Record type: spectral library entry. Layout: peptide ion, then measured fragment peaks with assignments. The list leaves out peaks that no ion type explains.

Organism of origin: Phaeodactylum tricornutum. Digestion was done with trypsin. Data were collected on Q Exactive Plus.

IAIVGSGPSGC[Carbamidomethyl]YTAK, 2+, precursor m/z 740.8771
129.102 ... 766 <y(1)-H2O>; 130.086 ... 217 <y(1)-NH3>; 136.075 ... 393 <Imm-Y>; 147.112 ... 398 <y(1)>; 157.096 ... 49 <int. VG>
157.133 ... 314 <a(2)>; 185.128 ... 999 <b(2)>; 185.164 ... 274 <int. IV-CO>; 200.138 ... 85 <y(2)-H2O>; 201.122 ... 101 <y(2)-NH3>
213.158 ... 124 <int. IV>; 218.149 ... 152 <y(2)>; 270.180 ... 92 <int. IVG>; 284.196 ... 92 <int. AIV>; 298.211 ... 531 <b(3)>
341.218 ... 91 <int. AIVG>; 442.200 ... 90 <y(8)^2>; 482.262 ... 117 <y(4)>; 642.283 ... 85 <y(5)>; 699.315 ... 119 <y(6)>
883.390 ... 345 <y(8)>; 940.415 ... 323 <y(9)>; 1027.439 ... 263 <y(10)>; 1066.454 ... 107 <y(11)-H2O>; 1084.470 ... 862 <y(11)>
1183.536 ... 381 <y(12)>; 1296.617 ... 78 <y(13)>
Confidence in the match: firm